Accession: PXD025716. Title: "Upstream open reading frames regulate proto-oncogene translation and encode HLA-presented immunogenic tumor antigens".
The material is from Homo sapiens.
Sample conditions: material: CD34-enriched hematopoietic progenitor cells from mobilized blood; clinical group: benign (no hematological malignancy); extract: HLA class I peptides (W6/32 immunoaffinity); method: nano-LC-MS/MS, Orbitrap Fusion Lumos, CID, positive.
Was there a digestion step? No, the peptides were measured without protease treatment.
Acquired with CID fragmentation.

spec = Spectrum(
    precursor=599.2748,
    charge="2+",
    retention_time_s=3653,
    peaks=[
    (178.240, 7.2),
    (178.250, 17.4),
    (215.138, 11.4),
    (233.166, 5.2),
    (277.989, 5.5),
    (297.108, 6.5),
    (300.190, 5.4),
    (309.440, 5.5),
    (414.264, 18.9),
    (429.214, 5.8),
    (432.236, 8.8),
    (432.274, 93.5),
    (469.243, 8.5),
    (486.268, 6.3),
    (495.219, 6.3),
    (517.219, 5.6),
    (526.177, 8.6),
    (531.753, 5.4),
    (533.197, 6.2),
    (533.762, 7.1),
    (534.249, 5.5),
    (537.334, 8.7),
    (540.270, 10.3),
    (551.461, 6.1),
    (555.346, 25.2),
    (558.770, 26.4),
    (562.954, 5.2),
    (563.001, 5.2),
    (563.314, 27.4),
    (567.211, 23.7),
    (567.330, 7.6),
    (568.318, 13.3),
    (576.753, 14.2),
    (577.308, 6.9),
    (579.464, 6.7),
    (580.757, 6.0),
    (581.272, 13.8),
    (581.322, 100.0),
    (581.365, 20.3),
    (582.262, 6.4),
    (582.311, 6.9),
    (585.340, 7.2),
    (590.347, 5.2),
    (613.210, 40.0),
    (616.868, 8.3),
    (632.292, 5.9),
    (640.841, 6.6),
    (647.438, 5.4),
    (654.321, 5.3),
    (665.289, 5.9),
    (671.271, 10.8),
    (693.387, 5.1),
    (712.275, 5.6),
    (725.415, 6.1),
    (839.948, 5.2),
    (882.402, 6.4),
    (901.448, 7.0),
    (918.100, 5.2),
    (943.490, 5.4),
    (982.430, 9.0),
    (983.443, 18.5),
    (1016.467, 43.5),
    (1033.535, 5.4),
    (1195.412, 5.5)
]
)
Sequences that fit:
1) QPLFVSGGDDY [99%]
PTMs: none
Theoretical neutral mass: 1196.5350 Da
Precursor mass error: +0.1 ppm
Backbone bonds with an ion: 5 of 10
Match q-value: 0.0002
Source protein: Coatomer subunit alpha (COPA, P53621)
Order not shown by the fragments: Q1-F4, G7-D9
Assignments: y2+ at 297.108 | y5+ at 526.177 | y6+ at 613.210 | y7+ at 712.275 | b4+ at 486.268 | b5+ at 585.340 | b9+ at 901.448 | b10+ at 1016.467 | b4-NH3+ at 469.243 | b5-H2O+ at 567.330 | b5-NH3+ at 568.318